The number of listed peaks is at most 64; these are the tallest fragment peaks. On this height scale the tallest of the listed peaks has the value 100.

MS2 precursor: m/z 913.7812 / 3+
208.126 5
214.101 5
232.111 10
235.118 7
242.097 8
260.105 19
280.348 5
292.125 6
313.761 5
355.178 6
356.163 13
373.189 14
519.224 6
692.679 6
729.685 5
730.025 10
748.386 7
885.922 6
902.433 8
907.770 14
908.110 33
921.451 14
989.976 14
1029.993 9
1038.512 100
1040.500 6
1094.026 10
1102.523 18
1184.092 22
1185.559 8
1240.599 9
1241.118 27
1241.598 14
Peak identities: 232.11 = a2; 235.12 = int PH; 242.10 = b2-H2O; 260.11 = b2; 292.13 = int YQ; 355.18 = b3-H2O; 356.16 = b3-NH3; 373.19 = b3; 519.22 = b4-NH3; 885.92 = y14++; 907.77 = p-H2O+++; 908.11 = p-NH3+++; 921.45 = y15++; 989.98 = y16++; 1029.99 = y17-NH3++; 1038.51 = y17++; 1094.03 = y18-NH3++; 1102.52 = y18++; 1184.09 = y19++; 1240.60 = y20++
Proposed peptide: QMIYQPHAFEAVTHGYFYQRPR
Assignment confidence: 90%
Other contenders: none
Molecular formula: C127H179N35O32S | Error: +1.5 ppm | Share of listed intensity explained: 75% | Bonds covered: 7 of 21 | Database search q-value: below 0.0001 | Taxon: Bacillus atrophaeus | Order not shown by the fragments: Q1-M2, F9-R22

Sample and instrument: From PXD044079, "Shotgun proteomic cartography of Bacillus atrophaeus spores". Species: Bacillus atrophaeus ATCC 9372. Experimental condition: strain: ATCC 9372; material: spores; extract: SDS-PAGE single band, trypsin digest. Cleaved with trypsin. The mass spectrometer used for acquisition was Q Exactive HF.